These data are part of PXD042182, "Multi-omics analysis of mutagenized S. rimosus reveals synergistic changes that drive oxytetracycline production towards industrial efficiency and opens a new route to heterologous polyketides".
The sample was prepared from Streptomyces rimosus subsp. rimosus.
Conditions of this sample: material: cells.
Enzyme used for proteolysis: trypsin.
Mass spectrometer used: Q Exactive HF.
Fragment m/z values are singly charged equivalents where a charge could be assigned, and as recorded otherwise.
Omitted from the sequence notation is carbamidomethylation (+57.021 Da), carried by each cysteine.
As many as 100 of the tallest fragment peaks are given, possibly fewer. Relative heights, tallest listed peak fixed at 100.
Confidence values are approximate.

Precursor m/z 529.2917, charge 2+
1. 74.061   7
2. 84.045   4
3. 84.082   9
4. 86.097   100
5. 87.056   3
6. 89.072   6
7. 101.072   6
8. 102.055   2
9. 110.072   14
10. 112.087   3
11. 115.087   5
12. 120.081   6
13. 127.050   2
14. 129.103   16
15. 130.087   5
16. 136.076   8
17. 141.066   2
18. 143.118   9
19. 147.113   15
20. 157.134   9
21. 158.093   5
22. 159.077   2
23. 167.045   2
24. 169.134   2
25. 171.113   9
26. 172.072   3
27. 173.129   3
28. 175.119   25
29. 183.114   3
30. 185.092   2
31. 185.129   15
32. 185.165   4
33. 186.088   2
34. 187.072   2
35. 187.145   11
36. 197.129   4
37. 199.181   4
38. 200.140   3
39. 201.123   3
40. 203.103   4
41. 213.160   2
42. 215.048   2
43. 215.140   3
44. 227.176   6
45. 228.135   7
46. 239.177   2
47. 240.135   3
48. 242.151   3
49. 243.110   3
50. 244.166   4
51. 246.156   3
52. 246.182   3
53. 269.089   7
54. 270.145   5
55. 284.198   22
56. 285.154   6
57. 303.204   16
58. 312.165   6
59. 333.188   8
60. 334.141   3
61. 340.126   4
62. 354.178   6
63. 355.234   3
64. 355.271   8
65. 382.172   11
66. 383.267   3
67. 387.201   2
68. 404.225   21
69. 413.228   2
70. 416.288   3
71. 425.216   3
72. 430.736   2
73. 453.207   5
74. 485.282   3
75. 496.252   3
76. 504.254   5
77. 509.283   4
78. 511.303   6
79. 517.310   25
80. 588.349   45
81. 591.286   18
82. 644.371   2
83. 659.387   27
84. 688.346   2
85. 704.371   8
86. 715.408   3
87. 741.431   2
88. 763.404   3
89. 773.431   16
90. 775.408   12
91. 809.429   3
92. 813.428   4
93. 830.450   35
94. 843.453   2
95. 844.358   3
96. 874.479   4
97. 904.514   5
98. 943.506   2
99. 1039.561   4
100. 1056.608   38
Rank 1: GGLGNAALASAR (very strong, 99%)
Formula: C43H76N16O15
Calculated monoisotopic mass: 1056.5676 Da
Precursor mass error: +1.2 ppm
Intensity explained: 51%
Cleavages seen: 9 of 11
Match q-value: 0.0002
Protein match: GTPase Obg (obg, A0ABY3Z694)
Protein positions: 123-134
Assignments:
86.097	immonium L/I
87.056	a2+
112.087	immonium R-NH3
141.066	int. AS-H2O
143.118	int. GL-CO
157.134	int. AL-CO
158.093	y1-NH3+
159.077	int. AS
171.113	int. GL
172.072	int. GN
175.119	y1+
185.129	int. AL
186.088	int. NA
200.140	a3+
228.135	b3+
243.110	int. GNA
246.156	y2+
285.154	b4+
333.188	y3+
382.172	b5-NH3+
387.201	y4-NH3+
404.225	y4+
453.207	b6-NH3+
517.310	y5+
588.349	y6+
659.387	y7+
773.431	y8+
813.428	y9-NH3+
830.450	y9+